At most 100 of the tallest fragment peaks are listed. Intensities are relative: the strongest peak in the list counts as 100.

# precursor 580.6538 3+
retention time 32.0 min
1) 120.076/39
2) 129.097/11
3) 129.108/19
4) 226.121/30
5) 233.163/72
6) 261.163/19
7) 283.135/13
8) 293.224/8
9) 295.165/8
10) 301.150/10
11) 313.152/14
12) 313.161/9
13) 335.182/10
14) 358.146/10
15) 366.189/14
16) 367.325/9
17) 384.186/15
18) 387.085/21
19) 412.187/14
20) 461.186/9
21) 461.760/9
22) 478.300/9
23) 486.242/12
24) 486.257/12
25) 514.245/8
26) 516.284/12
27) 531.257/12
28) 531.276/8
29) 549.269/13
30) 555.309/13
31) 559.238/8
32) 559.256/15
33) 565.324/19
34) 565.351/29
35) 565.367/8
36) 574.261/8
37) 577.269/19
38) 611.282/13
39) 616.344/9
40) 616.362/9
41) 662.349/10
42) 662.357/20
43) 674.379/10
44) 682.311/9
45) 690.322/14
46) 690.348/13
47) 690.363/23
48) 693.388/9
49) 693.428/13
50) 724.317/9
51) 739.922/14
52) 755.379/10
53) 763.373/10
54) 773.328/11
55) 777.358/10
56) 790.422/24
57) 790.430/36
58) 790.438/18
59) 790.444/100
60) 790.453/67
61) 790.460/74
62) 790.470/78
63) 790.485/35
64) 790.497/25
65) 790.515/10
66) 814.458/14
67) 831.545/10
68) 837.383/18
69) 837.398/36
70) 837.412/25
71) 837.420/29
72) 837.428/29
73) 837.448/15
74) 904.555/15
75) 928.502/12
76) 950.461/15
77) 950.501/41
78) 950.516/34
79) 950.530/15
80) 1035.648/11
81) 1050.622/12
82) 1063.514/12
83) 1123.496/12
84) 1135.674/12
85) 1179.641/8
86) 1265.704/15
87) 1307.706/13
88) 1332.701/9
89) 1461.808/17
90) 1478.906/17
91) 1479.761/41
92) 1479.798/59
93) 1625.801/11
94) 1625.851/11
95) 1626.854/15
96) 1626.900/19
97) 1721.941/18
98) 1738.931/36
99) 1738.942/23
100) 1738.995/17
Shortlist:
1. LFGDKEFLPQSAFLK, probability 99%
PTMs: none | Precursor mass error: +5.8 ppm | Share of listed intensity explained: 25% | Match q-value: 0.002 | Species: Homo sapiens
Peaks accounted for: 233.163 -> a2, 261.163 -> b2, 301.150 -> internal-GDK, 313.152 -> internal-PQS, 384.186 -> internal-PQSA, 478.300 -> y4, 531.257 -> internal-PQSAF, 565.324 -> y5, 662.349 -> a6, 690.348 -> b6, 693.388 -> y6, 790.444 -> y7, 837.412 -> b7, 950.501 -> b8, 1050.622 -> y9, 1179.641 -> y10, 1307.706 -> y11, 1461.808 -> y13-H2O, 1479.798 -> y13, 1626.854 -> y14

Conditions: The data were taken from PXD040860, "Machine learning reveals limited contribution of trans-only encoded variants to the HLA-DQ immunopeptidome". This one is from Homo sapiens. No enzymatic digestion preceded the measurement of these peptides. Data were collected on TripleTOF 5600.